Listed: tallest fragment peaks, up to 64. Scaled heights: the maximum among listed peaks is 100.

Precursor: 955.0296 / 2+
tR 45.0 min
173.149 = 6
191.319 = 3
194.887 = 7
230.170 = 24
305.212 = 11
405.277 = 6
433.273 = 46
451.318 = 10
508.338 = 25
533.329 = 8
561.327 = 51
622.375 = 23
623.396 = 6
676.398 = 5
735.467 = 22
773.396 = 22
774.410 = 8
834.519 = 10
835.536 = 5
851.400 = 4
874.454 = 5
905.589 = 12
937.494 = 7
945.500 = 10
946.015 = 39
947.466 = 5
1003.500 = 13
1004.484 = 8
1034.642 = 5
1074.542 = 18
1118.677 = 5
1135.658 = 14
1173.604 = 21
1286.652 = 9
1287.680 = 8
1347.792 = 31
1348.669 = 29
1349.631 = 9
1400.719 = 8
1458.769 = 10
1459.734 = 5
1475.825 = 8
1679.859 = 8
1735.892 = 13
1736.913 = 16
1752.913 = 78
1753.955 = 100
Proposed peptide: [TMTpro]-QQPDTEAVLNGK[TMTpro] at M+1 90%
PTMs: a TMTpro tag on the N-terminus and a TMTpro tag on K12
Chemical formula: C70[13C]14H140N18[15N]4O27
Monoisotopic mass: 1907.0609 Da
Backbone bonds with an ion: 10 of 11
Order taken from the database: P3-D4
Labelled peaks: 305.212 = cleaved tag | 405.277 = a1 | 433.273 = b1 | 451.318 = y1 | 508.338 = y2 | 533.329 = a2 | 561.327 = b2 | 622.375 = y3 | 735.467 = y4 | 773.396 = b4 | 874.454 = b5 | 905.589 = y6 | 946.015 = precursor-NH3^2 | 1003.500 = b6 | 1074.542 = b7 | 1135.658 = y8 | 1173.604 = b8 | 1400.719 = b10 | 1458.769 = y11-NH3 | 1475.825 = y11

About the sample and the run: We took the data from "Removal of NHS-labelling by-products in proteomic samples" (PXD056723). Species listed for the study: Homo sapiens and Bos taurus. Sample conditions: strain: Expi293; material: cell line tryptic peptides; treatment: Tris quench. Proteolysis was carried out with trypsin. The spectra come from Orbitrap Ascend, and fragmentation was by HCD.